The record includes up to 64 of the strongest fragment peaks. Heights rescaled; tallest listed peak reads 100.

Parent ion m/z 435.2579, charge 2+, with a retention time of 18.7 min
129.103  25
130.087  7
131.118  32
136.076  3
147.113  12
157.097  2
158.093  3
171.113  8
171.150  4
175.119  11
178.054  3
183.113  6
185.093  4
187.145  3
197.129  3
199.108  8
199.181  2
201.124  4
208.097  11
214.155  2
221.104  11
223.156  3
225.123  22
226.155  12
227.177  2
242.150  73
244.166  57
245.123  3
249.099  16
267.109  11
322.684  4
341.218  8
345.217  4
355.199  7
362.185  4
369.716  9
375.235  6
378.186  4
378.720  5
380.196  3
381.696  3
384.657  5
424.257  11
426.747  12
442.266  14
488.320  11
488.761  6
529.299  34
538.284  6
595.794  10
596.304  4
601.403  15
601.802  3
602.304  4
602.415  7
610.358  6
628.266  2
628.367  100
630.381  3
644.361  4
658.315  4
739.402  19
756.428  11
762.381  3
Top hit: LQVSPTPK (prob. 0.99)
Modifications: none; Formula: C39H68N10O12; Explained intensity: 65%; Bonds covered: 7 of 7; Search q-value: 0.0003; Protein's organism: Dictyostelium discoideum; Neutral mass: 868.501 Da; Residues whose order the peaks leave open: none
Fragment matches: {"y(1)-18": 129.10, "y(1)-17": 130.09, "y(1)": 147.11, "int SP-28": 157.10, "int PT-28": 171.11, "int SP": 185.09, "int PT": 199.11, "a(2)": 214.16, "b(2)-17": 225.12, "y(2)-18": 226.16, "b(2)": 242.15, "y(2)": 244.17, "b(3)": 341.22, "y(3)": 345.22, "y(7)-18^2": 369.72, "y(7)^2": 378.72, "y(4)-18": 424.26, "precursor-17^2": 426.75, "y(4)": 442.27, "y(5)": 529.30, "y(6)-18": 610.36, "y(6)": 628.37, "y(7)-17": 739.40, "y(7)": 756.43}

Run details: Taxonomy: Dictyostelium discoideum. Protease: trypsin. Which instrument and fragmentation? Q Exactive Plus and HCD.